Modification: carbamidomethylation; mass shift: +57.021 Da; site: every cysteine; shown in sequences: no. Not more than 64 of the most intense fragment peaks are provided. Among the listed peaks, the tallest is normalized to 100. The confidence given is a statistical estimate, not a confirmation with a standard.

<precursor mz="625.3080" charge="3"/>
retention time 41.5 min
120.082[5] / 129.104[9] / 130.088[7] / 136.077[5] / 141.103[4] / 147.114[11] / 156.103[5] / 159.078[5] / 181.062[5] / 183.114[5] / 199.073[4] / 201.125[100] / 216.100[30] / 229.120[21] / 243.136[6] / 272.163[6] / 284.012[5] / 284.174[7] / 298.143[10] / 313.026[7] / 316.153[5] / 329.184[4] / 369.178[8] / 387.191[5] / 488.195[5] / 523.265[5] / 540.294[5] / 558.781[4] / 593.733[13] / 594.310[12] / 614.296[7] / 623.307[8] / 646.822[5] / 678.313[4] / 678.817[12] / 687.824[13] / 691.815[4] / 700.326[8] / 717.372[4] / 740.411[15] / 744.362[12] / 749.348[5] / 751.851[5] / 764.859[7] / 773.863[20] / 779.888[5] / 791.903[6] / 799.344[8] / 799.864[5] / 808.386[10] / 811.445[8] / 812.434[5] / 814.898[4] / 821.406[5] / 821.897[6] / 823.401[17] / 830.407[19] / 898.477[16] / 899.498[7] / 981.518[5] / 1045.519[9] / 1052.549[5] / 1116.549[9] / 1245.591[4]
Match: DISAIEEAM[+15.9949]SASLQQHK
Match probability: 99%
PTMs: oxidation on M9; Formula: C77H128N22O30S; Intensity explained: 60%; Bonds covered: 13 of 16; From protein: Exocyst complex component 4 (EXOC4, Q96A65); Residues: 820-836; Measured neutral mass: 1872.902 Da
Fragment matches:
120.082[5] (none) / 129.104[9] (y1-H2O) / 130.088[7] (y1-NH3) / 136.077[5] (none) / 141.103[4] (none) / 147.114[11] (y1) / 156.103[5] (none) / 159.078[5] (internal SA) / 181.062[5] (none) / 183.114[5] (none) / 199.073[4] (none) / 201.125[100] (a2) / 216.100[30] (none) / 229.120[21] (b2) / 243.136[6] (internal IE) / 272.163[6] (internal ISA) / 284.012[5] (none) / 284.174[7] (y2) / 298.143[10] (b3-H2O) / 313.026[7] (none) / 316.153[5] (b3) / 329.184[4] (internal SLQ) / 369.178[8] (b4-H2O) / 387.191[5] (b4) / 488.195[5] (none) / 523.265[5] (y9++) / 540.294[5] (y4) / 558.781[4] (y10++) / 593.733[13] (none) / 594.310[12] (none) / 614.296[7] (y11-H2O++) / 623.307[8] (y11++) / 646.822[5] (none) / 678.313[4] (none) / 678.817[12] (y12-H2O++) / 687.824[13] (y12++) / 691.815[4] (none) / 700.326[8] (none) / 717.372[4] (none) / 740.411[15] (y6) / 744.362[12] (y13++) / 749.348[5] (none) / 751.851[5] (none) / 764.859[7] (none) / 773.863[20] (none) / 779.888[5] (y14++) / 791.903[6] (none) / 799.344[8] (none) / 799.864[5] (none) / 808.386[10] (none) / 811.445[8] (y7) / 812.434[5] (none) / 814.898[4] (y15-NH3++) / 821.406[5] (none) / 821.897[6] (none) / 823.401[17] (y15++) / 830.407[19] (none) / 898.477[16] (y8) / 899.498[7] (none) / 981.518[5] (y9-CH4SO) / 1045.519[9] (y9) / 1052.549[5] (none) / 1116.549[9] (y10) / 1245.591[4] (y11)

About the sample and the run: Sample organism: Homo sapiens. The protein sample was treated with trypsin for digestion. Fragmented using HCD.